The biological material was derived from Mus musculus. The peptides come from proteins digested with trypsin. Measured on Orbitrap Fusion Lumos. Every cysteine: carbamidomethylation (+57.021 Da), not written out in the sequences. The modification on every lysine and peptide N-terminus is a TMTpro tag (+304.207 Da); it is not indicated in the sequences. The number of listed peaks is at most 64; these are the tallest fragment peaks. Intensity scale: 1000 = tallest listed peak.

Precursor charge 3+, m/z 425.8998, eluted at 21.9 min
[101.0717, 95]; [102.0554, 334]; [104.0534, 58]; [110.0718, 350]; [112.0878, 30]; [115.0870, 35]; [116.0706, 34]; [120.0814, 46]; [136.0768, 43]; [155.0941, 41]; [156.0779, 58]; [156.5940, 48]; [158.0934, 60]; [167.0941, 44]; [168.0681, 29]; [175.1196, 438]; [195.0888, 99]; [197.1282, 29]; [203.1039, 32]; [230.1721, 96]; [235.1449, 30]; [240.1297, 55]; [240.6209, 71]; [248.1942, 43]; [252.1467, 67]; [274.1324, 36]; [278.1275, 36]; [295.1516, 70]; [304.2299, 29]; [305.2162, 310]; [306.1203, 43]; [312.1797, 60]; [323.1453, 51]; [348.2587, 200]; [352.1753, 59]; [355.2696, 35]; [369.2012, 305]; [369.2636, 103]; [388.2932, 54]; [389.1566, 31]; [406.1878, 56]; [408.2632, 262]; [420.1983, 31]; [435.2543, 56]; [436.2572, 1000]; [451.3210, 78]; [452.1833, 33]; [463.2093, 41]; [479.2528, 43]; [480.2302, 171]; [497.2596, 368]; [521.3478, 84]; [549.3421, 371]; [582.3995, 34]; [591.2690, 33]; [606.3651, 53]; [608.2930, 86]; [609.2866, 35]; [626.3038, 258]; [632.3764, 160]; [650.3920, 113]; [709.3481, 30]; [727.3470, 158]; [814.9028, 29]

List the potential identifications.
  MLTEQGHR	99%

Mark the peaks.
m/z 101.07: Imm-Q
m/z 102.06: Imm-E
m/z 104.05: Imm-M
m/z 110.07: Imm-H
m/z 112.09: Imm-R-NH3
m/z 156.59: y2++
m/z 158.09: y1-NH3
m/z 167.09: internal GH-CO
m/z 175.12: y1
m/z 195.09: internal GH
m/z 240.62: y4-NH3++
m/z 295.15: y2-NH3
m/z 305.22: tag ion
m/z 312.18: y2
m/z 323.15: internal QGH
m/z 352.18: y3-NH3
m/z 369.20: y3
m/z 408.26: a1
m/z 436.26: b1
m/z 479.25: y4-H2O
m/z 480.23: y4-NH3
m/z 497.26: y4
m/z 521.35: a2
m/z 549.34: b2
m/z 608.29: y5-H2O
m/z 626.30: y5
m/z 632.38: b3-H2O
m/z 650.39: b3
m/z 709.35: y6-H2O
m/z 727.35: y6

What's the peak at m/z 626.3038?
The ion y5 gives the peak at m/z 626.3038; it corresponds to the last 5 residues (EQGHR), charge 1+.